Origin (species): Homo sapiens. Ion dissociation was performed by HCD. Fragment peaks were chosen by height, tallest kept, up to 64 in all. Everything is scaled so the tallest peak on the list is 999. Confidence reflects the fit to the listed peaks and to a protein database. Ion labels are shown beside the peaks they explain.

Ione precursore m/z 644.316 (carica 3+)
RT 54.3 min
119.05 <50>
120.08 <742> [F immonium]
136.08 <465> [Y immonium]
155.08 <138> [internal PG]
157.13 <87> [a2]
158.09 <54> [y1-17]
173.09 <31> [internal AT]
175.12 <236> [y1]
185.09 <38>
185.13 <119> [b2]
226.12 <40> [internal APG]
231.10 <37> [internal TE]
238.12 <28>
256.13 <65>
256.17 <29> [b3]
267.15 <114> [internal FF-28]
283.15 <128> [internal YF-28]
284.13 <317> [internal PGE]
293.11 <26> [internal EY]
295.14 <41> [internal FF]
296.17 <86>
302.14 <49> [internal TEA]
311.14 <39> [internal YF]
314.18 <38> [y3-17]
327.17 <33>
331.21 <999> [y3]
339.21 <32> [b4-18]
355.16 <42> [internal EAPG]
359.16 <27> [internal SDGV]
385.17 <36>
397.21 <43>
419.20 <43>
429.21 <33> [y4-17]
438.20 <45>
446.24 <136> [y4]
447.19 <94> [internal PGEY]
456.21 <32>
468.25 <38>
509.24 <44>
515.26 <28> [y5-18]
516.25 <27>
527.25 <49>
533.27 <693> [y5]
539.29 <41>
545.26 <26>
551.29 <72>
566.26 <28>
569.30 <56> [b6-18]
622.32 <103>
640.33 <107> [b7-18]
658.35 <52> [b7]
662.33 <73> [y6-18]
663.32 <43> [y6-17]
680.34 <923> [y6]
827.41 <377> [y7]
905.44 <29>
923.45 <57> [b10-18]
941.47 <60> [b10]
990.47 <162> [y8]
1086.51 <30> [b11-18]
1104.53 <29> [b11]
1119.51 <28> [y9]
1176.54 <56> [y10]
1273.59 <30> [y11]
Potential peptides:
  LAATTEAPGEYFFSDGVR (0.99)
Mods: none
Elemental formula: C87H127N21O29
Theoretical neutral mass: 1929.9109 Da
Protein: Inosine-5'-monophosphate dehydrogenase 1 (IMPDH1, P20839)
Protein positions: 390-407
Species: Homo sapiens